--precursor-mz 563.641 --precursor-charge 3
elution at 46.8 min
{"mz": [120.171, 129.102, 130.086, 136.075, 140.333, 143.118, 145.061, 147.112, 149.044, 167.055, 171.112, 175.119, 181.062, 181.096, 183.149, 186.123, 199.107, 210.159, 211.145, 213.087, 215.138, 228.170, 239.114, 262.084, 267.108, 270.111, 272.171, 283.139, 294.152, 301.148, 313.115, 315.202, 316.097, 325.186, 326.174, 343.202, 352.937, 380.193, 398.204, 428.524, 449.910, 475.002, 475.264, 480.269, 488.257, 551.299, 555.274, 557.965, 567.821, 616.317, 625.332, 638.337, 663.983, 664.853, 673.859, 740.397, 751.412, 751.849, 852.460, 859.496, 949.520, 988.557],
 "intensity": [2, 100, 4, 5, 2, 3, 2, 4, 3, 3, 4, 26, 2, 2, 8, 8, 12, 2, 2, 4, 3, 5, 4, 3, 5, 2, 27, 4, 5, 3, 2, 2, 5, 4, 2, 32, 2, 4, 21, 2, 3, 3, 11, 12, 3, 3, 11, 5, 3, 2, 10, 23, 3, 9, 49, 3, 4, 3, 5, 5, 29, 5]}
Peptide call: KVDPN[+0.9840]GKPTISAHPAR (secure)
Elemental formula: C73H121N23O23; Calculated monoisotopic mass: 1687.9006 Da; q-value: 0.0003; Protein match: Nucleolar protein 10 (TRIADDRAFT_35903, B3RW33); Residues: 19-34
Peaks accounted for: y1+ at 175.12, y4+ at 480.27, y5+ at 551.30, y6+ at 638.34, y7+ at 751.41, y8+ at 852.46, y9+ at 949.52, y9++ at 475.26, y11++ at 567.82, y12++ at 625.33, b2+ at 228.17, b3+ at 343.20, b5+ at 555.27, b7+ at 740.40, b13++ at 673.86, b2-H2O+ at 210.16, b2-NH3+ at 211.15, b3-H2O+ at 325.19, b3-NH3+ at 326.17, b13-H2O++ at 664.85, a3+ at 315.20, prec-NH3+++ at 557.97, internal PT-CO at 171.11, internal PT-H2O at 181.10, internal GK at 186.12, internal PT at 199.11, internal DP at 213.09, internal TI at 215.14, internal PN[+0.9840]G at 270.11, internal N[+0.9840]GK at 301.15, internal PN[+0.9840]GK at 398.20

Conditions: The sample originates from Trichoplax sp. H2. The sample: material: whole animals. Proteolytic enzyme: trypsin. MS/MS on Q Exactive, fragmentation by HCD.